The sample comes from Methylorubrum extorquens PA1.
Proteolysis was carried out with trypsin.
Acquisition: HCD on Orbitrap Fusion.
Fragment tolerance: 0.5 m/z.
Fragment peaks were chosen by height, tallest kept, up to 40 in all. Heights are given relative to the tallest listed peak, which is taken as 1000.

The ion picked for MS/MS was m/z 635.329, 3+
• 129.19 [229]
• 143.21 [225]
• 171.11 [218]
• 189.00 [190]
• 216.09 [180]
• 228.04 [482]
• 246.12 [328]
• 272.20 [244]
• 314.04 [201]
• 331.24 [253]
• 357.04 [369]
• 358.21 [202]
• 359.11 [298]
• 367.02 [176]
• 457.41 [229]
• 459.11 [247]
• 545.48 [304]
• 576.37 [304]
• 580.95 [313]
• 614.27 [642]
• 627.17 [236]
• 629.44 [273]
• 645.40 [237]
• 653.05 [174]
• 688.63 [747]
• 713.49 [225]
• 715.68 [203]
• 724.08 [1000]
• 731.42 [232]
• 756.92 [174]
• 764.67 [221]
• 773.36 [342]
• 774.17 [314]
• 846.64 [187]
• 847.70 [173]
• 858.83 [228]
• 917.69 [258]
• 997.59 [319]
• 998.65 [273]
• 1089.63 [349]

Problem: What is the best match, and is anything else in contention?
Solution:
1) TSGLVASQAGDADGAIKGSAK (confidence 0.99)

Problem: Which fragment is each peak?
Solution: 129.19 is y1-H2O, 171.11 is b2-H2O, 189.00 is b2, 228.04 is b3-H2O, 246.12 is b3, 331.24 is a4, 359.11 is b4, 545.48 is y12++, 580.95 is y13++, 629.44 is parent-H2O+++, 688.63 is y15++, 713.49 is y8-H2O, 724.08 is y16++, 731.42 is y8, 773.36 is y17++, 846.64 is y9, 858.83 is y19++, 917.69 is y10, 1089.63 is y12

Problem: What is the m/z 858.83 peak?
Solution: At m/z 858.83: y19++, corresponding to the last 19 residues (GLVASQAGDADGAIKGSAK), charge 2+.

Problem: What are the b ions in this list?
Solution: b2, b3 and b4.

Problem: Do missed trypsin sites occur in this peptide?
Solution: Missed cleavage count: 1; located after K17.